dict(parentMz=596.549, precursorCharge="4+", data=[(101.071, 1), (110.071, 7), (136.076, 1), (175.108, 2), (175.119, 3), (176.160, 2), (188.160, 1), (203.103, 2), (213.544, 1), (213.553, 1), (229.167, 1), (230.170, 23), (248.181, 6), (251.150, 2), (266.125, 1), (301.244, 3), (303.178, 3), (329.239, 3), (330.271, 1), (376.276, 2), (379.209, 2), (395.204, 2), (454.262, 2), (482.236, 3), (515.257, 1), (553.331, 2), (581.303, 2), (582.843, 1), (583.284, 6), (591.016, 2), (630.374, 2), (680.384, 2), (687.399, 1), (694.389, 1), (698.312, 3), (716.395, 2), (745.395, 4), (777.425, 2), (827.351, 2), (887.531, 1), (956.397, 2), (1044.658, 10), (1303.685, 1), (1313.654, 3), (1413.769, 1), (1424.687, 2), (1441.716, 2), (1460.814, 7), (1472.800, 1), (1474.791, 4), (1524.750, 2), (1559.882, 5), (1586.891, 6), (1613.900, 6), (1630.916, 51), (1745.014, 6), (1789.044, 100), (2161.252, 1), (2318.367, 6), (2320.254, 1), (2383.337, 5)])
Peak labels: [(101.071, "immonium Q"), (110.071, "immonium H"), (136.076, "immonium Y"), (175.108, "a2"), (175.119, "y1"), (203.103, "b2"), (230.170, "cleaved tag"), (395.204, "y3"), (482.236, "y4"), (581.303, "b5"), (583.284, "y5"), (694.389, "b6"), (698.312, "y6"), (777.425, "b7-H2O"), (827.351, "y7"), (956.397, "y8"), (1313.654, "y9"), (1424.687, "y10-NH3"), (1441.716, "y10"), (1524.750, "y11-CH4SO")]
Suggested sequence: TTIHQLTM[Oxidation]QK[TMT6plex]EEDTSGYR
Confidence: 90%
Alternatives: none close
Modifications: oxidation on M8 and a TMT 6/10/11-plex tag on K10
Formula: C97[13C]4H164N27[15N]O36S
Theoretical neutral mass: 2382.1688 Da
Matched intensity: 21%
Backbone bonds with an ion: 12 of 17

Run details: Taxonomy: Homo sapiens. Biopsies lysed in 8 M urea, homogenized, reduced/alkylated, trypsin digested, TMT-11plex labelled and pooled; offline reverse-phase fractionation (discovery cohort); TiO2 phosphopeptide enrichment; Easy nLC 1200 nanoflow LC on Q Exactive HF-X, HCD; MaxQuant search. The peptides come from proteins digested with trypsin. The data come from Q Exactive HF-X. These are deconvoluted peaks, so an ion of higher charge, the precursor included, can appear at its 1+ m/z.